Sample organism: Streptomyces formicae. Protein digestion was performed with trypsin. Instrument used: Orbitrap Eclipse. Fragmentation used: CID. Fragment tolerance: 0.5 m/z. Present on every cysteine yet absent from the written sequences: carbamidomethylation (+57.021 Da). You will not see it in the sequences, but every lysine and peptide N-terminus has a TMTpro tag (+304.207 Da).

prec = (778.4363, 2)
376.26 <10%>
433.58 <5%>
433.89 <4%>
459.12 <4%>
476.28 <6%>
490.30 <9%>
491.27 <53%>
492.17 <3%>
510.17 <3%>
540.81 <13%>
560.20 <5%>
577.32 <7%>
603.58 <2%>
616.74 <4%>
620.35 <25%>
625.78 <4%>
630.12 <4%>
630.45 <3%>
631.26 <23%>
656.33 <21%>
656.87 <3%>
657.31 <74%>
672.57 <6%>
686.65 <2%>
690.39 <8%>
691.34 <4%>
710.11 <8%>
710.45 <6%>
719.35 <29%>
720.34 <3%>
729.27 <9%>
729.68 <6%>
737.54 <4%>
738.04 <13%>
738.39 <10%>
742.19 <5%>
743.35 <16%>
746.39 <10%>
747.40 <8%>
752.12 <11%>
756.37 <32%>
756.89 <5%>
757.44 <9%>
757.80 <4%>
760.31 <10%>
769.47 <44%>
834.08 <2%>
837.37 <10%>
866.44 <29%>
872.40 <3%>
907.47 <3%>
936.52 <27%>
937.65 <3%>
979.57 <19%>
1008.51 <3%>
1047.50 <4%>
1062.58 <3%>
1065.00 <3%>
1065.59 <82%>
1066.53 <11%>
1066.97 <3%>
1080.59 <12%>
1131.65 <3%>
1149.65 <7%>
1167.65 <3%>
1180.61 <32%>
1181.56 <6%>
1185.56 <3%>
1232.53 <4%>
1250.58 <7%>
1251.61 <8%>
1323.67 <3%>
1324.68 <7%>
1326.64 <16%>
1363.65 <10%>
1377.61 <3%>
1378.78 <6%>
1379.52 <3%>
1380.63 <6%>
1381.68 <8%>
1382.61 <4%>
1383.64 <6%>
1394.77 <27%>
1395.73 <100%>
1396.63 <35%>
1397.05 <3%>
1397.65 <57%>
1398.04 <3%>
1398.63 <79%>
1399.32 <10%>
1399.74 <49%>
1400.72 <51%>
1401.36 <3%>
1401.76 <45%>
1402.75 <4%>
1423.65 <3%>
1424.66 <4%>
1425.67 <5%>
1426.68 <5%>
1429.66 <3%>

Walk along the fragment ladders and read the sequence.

With a charge of 2+, the precursor at m/z 778.4363 amounts to 1554.858 Da as a neutral molecule.

Reading from the C-terminal end, the y series starts at water plus a proton (19.018):
y? 476.28: +457.26 = unidentified residues
y? 577.32: +101.04 = T
y? 690.39: +113.07 = L/I
y? 837.37: +146.98 = F
y? 936.52: +99.15 = V
y? 1065.59: +129.07 = E
y? 1180.61: +115.02 = D
Delta mass, final y ion to intact peptide (MH+): 375.26 = A with the terminal +304.21

b-ion series, N-terminus onward, starting at 1.007 (a proton):
b1 376.26: +375.25 = A with the terminal +304.21
b2 491.27: +115.01 = D
b3 620.35: +129.08 = E
b4 719.35: +99.00 = V
b5 866.44: +147.09 = F
b6 979.57: +113.13 = L/I
b7 1080.59: +101.02 = T
b8 1167.65: +87.06 = S
b10 1381.68: +214.03 = a gap that fits D + V, or L/I + T (order open)
MH+ - H2O - last b ion: 156.17 = R

The steps fix ADEVFLTS<gap 214.03>R, where a mass stands for residues that they leave open. Read L as L or I.

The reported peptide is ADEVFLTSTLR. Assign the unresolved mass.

Gap 214.03 -> TL (214.132)
Total: 1554.858 Da calculated, 1554.858 Da from the precursor.

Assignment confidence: 99%
Identified fragments: 376.26: b1+ | 476.28: y4+ | 491.27: b2+ | 492.17: b2+ isotope | 577.32: y5+ | 620.35: b3+ | 690.39: y6+ | 719.35: b4+ | 720.34: b4+ isotope | 769.47: parent-H2O++ | 837.37: y7+ | 866.44: b5+ | 936.52: y8+ | 937.65: y8+ isotope | 979.57: b6+ | 1047.50: y9-H2O+ | 1062.58: b7-H2O+ | 1065.59: y9+ | 1066.53: y9+ isotope | 1080.59: b7+ | 1149.65: b8-H2O+ | 1167.65: b8+ | 1180.61: y10+ | 1181.56: y10+ isotope | 1250.58: b9-H2O+ | 1363.65: b10-H2O+ | 1381.68: b10+ | 1382.61: b10+ isotope